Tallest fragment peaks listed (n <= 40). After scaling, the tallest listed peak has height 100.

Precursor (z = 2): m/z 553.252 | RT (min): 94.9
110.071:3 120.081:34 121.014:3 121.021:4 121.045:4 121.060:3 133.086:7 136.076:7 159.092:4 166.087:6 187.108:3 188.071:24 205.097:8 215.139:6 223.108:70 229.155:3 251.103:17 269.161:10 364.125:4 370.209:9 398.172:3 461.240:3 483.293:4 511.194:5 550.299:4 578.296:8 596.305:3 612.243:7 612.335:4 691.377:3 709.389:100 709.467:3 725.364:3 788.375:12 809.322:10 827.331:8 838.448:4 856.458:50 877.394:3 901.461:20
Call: (pyro)-QHDFTSQIF
Match confidence: 99%
Cleavages seen: 5 of 8; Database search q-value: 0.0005; Precursor neutral mass: 1104.489 Da
What each peak is:
Imm-F 120.081
b7-18 809.322
b7 827.331
b5 612.243
y1 166.087
b4 511.194
b3 364.125
Imm-H 110.071

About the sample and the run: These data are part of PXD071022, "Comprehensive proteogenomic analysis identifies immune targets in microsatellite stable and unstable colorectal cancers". The sample originates from Homo sapiens. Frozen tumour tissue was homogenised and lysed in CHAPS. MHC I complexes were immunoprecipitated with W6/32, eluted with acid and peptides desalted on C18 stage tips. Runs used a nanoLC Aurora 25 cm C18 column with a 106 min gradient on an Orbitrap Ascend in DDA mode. Recorded for this sample: material: primary tumor tissue (colon); clinical group: colorectal adenocarcinoma; extract: HLA class I peptides (W6/32 immunoprecipitation). A protease was not used on the sample before the peptides were measured. Instrument = Orbitrap Ascend.